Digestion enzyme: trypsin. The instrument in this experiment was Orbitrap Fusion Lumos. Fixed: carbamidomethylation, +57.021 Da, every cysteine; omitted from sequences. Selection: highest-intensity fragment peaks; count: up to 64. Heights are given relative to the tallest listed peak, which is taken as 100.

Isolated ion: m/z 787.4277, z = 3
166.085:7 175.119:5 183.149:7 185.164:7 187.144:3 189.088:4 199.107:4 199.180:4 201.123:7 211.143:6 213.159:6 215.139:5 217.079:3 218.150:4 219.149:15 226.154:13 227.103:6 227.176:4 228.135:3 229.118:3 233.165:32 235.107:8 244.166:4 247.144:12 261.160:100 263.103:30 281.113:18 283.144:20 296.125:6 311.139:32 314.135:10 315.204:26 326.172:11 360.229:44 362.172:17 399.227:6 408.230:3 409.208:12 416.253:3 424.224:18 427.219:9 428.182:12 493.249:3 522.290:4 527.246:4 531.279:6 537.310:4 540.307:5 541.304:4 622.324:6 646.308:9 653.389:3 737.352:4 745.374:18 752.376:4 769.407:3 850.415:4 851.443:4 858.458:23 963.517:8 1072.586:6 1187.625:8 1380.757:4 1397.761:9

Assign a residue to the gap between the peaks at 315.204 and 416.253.
It works out to 101.049, which fits threonine (T) (residue mass 101.048).

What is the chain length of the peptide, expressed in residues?
It has 21 residues.

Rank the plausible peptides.
1) YFILPESLPLDTLLVDDTPKA (99%)

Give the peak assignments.
201.123 [y2-NH3+] | 218.150 [y2+] | 283.144 [a2+] | 296.125 [internal-PES-H2O] | 311.139 [b2+] | 314.135 [internal-PES] | 315.204 [y3+] | 326.172 [internal-PLD] | 399.227 [y4-NH3+] | 416.253 [y4+] | 424.224 [b3+] | 427.219 [internal-LPES] | 531.279 [y5+] | 537.310 [b4+] | 540.307 [internal-PLDTL] | 646.308 [y6+] | 653.389 [internal-PLDTLL] | 745.374 [y7+] | 858.458 [y8+] | 963.517 [b8+] | 1072.586 [y10+] | 1187.625 [y11+] | 1397.761 [y13+]

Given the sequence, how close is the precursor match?
We calculate m/z 787.4260, so the error is +2.1 ppm.

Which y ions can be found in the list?
y2, y3, y4, y5, y6, y7, y8, y10, y11 and y13.

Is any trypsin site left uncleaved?
Uncut after K20; total 1.